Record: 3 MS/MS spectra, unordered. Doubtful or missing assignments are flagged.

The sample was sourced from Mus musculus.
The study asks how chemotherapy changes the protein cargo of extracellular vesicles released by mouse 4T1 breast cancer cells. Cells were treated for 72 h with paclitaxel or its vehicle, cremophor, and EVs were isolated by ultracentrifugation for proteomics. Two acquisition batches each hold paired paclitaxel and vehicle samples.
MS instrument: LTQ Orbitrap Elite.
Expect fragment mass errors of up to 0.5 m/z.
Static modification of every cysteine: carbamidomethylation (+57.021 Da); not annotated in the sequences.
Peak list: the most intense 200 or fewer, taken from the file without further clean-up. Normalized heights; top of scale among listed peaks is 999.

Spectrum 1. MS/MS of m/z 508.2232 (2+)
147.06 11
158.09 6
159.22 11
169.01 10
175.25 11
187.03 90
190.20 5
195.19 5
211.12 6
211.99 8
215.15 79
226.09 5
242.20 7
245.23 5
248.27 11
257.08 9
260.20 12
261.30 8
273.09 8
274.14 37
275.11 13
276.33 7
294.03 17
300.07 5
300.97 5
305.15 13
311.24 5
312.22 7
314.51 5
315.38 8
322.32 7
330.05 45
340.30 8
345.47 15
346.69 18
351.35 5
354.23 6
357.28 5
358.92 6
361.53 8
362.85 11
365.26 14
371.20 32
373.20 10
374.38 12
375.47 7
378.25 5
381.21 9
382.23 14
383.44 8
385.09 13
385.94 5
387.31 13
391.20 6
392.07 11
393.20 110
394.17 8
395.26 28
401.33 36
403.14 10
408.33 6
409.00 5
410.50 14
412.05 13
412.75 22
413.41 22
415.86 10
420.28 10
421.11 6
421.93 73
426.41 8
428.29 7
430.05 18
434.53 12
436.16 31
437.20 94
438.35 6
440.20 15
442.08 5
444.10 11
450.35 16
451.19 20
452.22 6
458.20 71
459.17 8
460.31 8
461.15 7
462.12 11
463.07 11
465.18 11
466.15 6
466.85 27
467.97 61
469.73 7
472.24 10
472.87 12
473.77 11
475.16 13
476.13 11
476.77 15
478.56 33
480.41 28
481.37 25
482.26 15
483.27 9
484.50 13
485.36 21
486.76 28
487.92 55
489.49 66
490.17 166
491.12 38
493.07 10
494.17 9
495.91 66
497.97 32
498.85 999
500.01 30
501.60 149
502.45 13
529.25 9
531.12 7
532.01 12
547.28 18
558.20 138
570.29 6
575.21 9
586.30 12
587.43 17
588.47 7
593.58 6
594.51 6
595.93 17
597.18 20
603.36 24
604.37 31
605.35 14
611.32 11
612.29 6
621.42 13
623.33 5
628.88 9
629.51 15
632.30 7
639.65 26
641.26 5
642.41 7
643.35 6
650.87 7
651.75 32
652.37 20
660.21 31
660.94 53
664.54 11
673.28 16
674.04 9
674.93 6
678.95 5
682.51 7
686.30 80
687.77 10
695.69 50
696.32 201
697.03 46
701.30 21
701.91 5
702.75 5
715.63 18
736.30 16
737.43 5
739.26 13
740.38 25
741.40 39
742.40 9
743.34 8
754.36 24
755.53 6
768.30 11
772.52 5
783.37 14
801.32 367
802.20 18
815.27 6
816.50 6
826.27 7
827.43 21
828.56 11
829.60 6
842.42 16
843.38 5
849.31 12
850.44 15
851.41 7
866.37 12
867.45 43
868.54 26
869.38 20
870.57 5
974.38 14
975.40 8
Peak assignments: 187.03 b_2 | 741.40 b_6 | 498.85 p-H2O^2 | 742.40 b_6 13C
Putative IDs:
* (ac)-SGRAS(ph)CKK 0.45
* (ac)-S(ph)GRASCKK 0.05
Localization is not certain.

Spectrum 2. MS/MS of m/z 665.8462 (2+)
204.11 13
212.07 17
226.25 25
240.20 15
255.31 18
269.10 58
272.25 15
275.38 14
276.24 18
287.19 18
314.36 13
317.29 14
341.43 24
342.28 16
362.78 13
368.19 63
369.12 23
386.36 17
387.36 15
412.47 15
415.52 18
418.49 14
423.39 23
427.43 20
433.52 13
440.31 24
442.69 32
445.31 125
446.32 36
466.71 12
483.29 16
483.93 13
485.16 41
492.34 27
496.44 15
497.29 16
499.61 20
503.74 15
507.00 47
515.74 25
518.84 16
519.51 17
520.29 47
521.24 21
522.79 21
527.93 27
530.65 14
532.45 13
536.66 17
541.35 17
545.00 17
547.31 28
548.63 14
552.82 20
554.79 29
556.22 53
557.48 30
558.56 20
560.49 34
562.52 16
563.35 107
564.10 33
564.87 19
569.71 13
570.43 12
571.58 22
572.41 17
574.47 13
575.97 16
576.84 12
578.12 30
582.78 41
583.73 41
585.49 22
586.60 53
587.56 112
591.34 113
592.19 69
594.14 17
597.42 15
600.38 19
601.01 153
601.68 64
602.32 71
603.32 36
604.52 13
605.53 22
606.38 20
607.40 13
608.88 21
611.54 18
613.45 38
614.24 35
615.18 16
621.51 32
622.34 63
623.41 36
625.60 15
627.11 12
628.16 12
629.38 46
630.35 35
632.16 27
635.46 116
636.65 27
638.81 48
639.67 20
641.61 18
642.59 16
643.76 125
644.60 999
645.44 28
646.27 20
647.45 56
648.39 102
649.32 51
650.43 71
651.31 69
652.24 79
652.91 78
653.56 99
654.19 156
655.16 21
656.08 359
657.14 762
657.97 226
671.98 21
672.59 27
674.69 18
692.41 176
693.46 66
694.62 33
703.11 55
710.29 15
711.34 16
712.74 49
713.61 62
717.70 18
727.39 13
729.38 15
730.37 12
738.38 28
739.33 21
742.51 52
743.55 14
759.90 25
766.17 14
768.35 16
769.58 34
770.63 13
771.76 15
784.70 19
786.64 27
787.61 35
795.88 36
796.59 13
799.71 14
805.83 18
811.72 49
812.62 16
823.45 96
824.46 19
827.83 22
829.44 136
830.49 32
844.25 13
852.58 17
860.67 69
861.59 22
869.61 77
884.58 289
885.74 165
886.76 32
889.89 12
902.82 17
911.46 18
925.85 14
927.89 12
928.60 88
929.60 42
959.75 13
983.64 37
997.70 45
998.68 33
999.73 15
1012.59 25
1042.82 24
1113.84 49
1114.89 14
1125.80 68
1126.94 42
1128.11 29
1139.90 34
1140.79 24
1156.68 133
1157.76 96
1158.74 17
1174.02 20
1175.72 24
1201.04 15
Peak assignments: no ion series assigned
Putative IDs: unidentified

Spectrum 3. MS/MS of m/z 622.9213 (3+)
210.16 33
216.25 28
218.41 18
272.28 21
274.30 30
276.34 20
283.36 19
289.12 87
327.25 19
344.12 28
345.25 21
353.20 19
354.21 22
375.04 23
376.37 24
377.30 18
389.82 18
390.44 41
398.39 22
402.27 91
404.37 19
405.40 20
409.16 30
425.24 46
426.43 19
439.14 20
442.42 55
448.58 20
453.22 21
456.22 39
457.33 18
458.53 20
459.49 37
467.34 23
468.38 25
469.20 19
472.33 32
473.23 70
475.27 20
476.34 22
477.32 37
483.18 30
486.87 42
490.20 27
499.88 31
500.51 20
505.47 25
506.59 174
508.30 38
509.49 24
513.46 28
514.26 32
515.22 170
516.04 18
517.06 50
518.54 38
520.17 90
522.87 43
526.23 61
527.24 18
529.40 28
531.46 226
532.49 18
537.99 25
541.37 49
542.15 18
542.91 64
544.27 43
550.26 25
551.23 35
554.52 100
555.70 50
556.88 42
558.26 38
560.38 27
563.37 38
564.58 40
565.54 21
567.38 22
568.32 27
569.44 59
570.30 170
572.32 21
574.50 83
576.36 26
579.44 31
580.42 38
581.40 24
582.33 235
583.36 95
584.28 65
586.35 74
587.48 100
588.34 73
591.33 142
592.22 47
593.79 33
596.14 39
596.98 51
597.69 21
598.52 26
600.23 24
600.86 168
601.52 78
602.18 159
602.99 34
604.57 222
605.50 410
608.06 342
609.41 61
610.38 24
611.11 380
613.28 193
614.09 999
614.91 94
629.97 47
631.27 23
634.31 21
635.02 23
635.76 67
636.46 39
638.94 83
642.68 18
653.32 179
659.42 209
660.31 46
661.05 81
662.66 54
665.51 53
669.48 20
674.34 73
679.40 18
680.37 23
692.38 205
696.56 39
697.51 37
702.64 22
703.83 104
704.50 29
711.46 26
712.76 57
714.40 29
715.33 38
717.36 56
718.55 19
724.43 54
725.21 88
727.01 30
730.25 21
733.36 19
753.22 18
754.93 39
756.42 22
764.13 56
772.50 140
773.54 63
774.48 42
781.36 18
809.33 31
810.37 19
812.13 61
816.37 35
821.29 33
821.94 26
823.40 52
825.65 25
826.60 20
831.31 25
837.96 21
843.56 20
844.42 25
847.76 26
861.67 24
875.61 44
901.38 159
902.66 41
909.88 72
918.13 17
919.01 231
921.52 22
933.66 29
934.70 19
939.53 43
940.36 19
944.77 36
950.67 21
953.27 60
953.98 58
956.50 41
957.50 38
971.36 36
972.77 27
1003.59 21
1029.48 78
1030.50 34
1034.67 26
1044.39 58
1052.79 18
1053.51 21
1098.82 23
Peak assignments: 520.17 y_4 | 591.33 y_5 | 692.38 y_6 | 823.40 y_7 | 614.09 y_10^2 | 544.27 b_5 | 1044.39 b_9 | 638.94 b_11^2 | 653.32 y_11-H2O^2 | 703.83 y_12-H2O^2 | 613.28 a_6 | 592.22 y_5 13C
Putative IDs:
* EPSETPDQCMTADETR 0.99